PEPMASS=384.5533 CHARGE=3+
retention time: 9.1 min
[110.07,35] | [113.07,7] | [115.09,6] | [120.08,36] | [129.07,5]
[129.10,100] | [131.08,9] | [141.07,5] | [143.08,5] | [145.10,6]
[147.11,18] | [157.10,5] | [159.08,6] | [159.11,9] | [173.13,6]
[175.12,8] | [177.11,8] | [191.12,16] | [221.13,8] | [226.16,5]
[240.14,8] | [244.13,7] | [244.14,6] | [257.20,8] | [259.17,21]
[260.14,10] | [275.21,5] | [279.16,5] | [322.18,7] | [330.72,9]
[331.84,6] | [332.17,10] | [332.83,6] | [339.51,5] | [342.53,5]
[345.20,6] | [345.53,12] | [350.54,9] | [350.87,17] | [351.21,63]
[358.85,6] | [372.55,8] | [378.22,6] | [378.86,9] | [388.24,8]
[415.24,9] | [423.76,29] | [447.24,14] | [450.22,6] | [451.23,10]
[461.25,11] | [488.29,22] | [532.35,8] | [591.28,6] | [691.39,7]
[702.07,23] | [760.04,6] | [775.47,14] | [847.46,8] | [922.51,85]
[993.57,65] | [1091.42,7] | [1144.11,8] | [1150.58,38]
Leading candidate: GTFADKEKKK (confidence 0.99)
Monoisotopic mass: 1150.6346 Da; Cleavages seen: 7 of 9; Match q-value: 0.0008; Protein: U2 small nuclear ribonucleoprotein B'' (SNRPB2, P08579); Observed mass: 1150.638 Da
Fragment assignments: 120.08 imm(F), 129.10 y1-H2O, 131.08 a2, 141.07 b2-H2O, 147.11 y1, 159.08 b2, 257.20 y2-H2O, 275.21 y2, 330.72 y5²⁺, 388.24 y6²⁺, 415.24 y7-NH3²⁺, 423.76 y7²⁺, 488.29 y8-H2O²⁺, 532.35 y4, 775.47 y6, 993.57 y8

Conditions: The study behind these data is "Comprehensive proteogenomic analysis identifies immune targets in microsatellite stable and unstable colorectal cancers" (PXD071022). This sample is of Homo sapiens origin. The sample: material: primary tumor tissue (colon); clinical group: colorectal adenocarcinoma; extract: HLA class I peptides (W6/32 immunoprecipitation). The analysis was done without digesting the sample with a protease. Data acquired on Orbitrap Ascend.